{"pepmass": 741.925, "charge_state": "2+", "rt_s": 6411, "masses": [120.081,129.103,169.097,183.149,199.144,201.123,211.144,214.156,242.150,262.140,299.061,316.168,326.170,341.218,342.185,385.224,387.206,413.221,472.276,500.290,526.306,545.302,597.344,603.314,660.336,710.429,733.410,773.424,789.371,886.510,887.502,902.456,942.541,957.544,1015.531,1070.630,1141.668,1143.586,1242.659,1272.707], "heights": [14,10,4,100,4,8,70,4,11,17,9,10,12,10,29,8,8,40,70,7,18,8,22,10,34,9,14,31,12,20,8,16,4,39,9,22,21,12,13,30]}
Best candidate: PIMALAILGMPIDK 99%
Chemical formula: C68H119N15O17S2
Monoisotopic mass: 1481.8350 Da
Intensity explained: 81%
Backbone bonds with an ion: 10 of 13
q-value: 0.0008
Protein: Selenide, water dikinase (selD, A1B5L3)
Organism: Paracoccus denitrificans
Measured neutral mass: 1481.835 Da
Stretches of unproven order: P1-I2, P11-I12, D13-K14
Fragment matches:
183.15: a2
472.28: y4
211.14: b2
413.22: b4
957.54: y9
660.34: y6
773.42: y7
1272.71: y12
342.19: b3
597.34: b6
1070.63: y10
1141.67: y11
886.51: y8
526.31: b5
262.14: y2
733.41: precursor-NH3 2+
326.17: int PID
129.10: y1-H2O
316.17: int IMA
603.31: y5
710.43: b7
387.21: int MALA
385.22: a4

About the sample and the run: In terms of species, the sample is from Paracoccus denitrificans SD1. Sample details: material: cells. Digest: trypsin. Instrument: Orbitrap Exploris 480; fragmentation: HCD.